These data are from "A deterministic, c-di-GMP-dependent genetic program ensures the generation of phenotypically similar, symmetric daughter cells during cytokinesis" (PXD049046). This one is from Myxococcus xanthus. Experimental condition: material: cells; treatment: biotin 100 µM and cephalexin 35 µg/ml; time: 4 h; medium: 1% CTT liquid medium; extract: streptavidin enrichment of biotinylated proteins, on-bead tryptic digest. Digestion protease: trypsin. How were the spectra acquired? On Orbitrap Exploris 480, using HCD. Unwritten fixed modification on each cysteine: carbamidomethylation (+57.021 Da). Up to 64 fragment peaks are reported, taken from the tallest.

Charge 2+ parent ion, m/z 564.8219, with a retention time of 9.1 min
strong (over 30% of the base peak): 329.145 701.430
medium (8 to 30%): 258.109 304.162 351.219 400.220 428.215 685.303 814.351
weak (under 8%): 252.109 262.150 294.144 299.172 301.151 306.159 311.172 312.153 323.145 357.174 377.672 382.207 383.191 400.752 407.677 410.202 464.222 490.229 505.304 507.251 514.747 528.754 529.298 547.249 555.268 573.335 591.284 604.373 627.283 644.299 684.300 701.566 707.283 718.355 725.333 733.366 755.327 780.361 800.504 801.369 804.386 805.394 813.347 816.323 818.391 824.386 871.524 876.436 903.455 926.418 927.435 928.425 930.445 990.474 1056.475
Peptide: AGEAVPVTTRK
How sure: 0.99
Formula: C48H85N15O16
Matched intensity: 57%
Stretches of unproven order: G2-E3, T8-K11
Explained peaks:
mz,ion
505.304,y4
604.373,y5
701.430,y6
351.219,y6²⁺
800.504,y7
400.752,y7²⁺
871.524,y8
529.298,y10²⁺
258.109,b3
329.145,b4
428.215,b5
410.202,b5-H2O
507.251,b6-H2O
301.151,a4
400.220,a5
357.174,internal-GEAV